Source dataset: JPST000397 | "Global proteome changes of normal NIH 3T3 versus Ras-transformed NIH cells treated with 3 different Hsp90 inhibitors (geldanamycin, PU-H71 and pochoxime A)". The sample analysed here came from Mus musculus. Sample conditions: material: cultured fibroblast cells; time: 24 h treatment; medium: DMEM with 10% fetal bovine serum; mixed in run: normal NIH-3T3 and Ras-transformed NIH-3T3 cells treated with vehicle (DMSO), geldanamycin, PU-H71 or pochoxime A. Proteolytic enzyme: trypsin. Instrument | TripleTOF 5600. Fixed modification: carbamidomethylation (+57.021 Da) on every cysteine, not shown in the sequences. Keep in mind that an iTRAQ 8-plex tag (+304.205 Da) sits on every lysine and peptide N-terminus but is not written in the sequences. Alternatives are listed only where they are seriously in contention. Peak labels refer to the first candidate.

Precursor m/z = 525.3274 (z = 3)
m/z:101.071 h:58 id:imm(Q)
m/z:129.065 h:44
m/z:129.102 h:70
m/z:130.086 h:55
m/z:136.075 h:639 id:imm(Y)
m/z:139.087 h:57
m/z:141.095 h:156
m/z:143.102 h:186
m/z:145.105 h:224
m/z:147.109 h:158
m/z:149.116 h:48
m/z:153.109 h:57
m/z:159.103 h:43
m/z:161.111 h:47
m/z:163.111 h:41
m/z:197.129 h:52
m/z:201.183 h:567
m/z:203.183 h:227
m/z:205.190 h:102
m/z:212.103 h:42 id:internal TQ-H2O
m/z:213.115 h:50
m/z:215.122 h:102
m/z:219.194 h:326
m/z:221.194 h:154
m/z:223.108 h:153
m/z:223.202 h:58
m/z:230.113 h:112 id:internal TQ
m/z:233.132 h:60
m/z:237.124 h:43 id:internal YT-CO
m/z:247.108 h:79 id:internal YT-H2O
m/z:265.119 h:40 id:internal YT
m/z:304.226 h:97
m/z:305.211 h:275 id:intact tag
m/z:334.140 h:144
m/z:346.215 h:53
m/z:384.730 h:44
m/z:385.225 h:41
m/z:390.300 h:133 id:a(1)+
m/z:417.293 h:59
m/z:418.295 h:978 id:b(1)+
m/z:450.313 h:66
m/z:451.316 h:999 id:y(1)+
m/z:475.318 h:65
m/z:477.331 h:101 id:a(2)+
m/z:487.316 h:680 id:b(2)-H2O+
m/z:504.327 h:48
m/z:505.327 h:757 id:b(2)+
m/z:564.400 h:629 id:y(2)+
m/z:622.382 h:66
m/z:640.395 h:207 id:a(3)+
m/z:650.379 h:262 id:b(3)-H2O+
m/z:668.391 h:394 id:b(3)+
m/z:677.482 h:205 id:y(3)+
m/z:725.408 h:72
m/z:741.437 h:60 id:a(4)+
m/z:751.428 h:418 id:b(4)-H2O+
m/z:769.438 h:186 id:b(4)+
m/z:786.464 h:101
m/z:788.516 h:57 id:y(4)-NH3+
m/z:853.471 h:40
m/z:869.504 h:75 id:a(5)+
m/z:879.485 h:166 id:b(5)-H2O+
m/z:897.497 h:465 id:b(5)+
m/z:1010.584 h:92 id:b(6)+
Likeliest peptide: LSYTQLLK 99%
Modified residues: only the fixed ones
Chemical formula: C59[13C]14H124N16[15N]2O19
Backbone bonds with an ion: 7 of 7
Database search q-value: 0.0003
Measured neutral mass: 1572.960 Da
Residues the ladder does not order: none